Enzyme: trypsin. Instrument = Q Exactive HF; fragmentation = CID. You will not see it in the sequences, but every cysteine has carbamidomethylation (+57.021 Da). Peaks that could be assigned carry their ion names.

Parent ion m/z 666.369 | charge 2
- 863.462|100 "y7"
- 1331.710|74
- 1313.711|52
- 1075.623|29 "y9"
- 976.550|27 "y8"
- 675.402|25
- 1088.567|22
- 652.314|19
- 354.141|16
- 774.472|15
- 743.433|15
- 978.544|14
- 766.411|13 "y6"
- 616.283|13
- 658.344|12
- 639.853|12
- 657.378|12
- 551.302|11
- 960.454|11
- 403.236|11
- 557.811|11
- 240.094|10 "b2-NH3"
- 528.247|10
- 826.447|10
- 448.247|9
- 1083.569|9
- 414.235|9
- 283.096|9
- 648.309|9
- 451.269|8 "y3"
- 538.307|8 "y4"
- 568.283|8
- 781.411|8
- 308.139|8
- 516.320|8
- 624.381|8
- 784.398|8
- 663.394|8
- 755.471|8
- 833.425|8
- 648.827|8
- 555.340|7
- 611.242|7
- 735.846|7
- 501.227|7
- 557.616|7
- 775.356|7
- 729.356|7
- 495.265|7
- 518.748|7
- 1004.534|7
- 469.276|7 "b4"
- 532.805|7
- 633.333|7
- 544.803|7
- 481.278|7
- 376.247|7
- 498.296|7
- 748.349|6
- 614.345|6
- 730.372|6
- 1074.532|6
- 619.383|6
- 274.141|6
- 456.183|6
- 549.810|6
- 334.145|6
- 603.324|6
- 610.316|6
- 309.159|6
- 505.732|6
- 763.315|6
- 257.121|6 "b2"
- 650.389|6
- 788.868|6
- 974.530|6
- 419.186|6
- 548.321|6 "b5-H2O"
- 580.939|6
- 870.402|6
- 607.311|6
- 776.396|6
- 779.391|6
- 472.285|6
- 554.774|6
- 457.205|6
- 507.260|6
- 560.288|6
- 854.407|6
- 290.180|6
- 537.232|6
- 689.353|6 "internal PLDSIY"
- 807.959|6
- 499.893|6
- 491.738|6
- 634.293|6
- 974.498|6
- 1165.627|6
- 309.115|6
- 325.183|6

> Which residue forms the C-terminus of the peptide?
R (arginine).

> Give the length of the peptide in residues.
It has 11 residues.

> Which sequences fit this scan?
#1 QQVLPLDSIYR (99%)

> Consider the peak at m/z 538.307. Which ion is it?
m/z: 538.307 | Ion: y4 | Description: the last 4 residues (SIYR), charge 1+